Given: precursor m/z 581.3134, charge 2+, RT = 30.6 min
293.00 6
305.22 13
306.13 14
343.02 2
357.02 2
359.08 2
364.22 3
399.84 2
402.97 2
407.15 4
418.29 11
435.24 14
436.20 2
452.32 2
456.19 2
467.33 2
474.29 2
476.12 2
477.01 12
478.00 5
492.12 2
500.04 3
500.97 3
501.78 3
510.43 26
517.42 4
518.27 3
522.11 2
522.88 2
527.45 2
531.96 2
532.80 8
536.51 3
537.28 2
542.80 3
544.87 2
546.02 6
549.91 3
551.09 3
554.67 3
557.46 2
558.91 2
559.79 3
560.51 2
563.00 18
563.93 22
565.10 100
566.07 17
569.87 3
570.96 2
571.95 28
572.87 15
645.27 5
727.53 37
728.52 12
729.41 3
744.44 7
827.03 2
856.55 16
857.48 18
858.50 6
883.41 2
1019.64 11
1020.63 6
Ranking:
#1 AAM(+31.99)EPIVISAK (high)
Elemental formula: C50H88N12O17S; Error: +1.0 ppm; Explained intensity: 39%; Bonds covered: 6 of 10; Protein: Talin-1 (TLN1, Q9Y490); Position in protein: 1594-1604; Observed mass: 1160.612 Da; Residues the ladder does not order: P5-I6, S9-K11
Labelled peaks:
- y3, 305.22
- y4, 418.29
- y5, 517.42
- y7, 727.53
- y8, 856.55
- y9, 1019.64
- y9²⁺, 510.43
- b3, 306.13
- b4, 435.24
- b6, 645.27
- b7, 744.44
- b8, 857.48
- a4, 407.15
- b4 13C, 436.20
- y7 13C, 728.52
- b8 13C, 858.50
- y9 13C, 1020.63

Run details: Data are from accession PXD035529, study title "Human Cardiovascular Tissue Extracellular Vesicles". Experimental condition: organism: Homo sapiens; material: carotid artery tissue extracellular vesicles. Enzymatic digestion was performed using trypsin. Tandem mass spectra were obtained on Orbitrap Fusion Lumos by means of CID fragmentation. Fragment m/z values are accurate only to about 0.5.